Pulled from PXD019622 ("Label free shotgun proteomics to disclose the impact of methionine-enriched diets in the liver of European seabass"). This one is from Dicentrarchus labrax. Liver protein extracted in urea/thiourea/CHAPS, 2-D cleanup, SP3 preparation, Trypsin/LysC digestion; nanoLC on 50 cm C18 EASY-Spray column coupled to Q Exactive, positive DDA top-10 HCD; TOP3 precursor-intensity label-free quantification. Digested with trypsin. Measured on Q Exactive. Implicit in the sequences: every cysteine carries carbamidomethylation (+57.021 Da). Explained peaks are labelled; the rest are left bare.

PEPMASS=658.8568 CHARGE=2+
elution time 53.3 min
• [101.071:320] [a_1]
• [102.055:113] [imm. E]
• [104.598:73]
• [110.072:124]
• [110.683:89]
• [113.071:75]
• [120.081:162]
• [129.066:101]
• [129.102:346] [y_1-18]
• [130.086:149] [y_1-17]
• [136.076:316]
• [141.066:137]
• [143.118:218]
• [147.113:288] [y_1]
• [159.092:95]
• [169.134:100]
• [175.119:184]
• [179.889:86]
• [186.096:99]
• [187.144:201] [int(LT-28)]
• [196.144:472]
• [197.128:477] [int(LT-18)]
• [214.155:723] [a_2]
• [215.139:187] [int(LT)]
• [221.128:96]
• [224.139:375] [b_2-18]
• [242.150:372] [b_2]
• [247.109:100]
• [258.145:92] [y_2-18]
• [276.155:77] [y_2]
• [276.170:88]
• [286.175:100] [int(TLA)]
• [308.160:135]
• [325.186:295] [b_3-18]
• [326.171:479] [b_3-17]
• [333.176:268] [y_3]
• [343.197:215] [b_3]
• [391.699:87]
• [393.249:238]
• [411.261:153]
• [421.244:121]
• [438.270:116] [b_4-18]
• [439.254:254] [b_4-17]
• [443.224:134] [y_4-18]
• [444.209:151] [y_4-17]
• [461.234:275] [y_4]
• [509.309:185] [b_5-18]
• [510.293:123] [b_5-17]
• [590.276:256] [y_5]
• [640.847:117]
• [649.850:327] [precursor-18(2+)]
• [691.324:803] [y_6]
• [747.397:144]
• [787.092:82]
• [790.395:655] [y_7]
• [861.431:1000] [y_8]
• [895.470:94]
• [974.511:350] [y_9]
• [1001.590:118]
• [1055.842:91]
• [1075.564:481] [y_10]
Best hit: QLTLAVTEQGEK [99%]
Chemical formula: C56H97N15O21
Calculated mass: 1315.6983 Da
Error: +0.5 ppm
Bond coverage: 10 of 11
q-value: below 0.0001
Observed mass: 1315.699 Da
Residues the ladder does not order: Q1-L2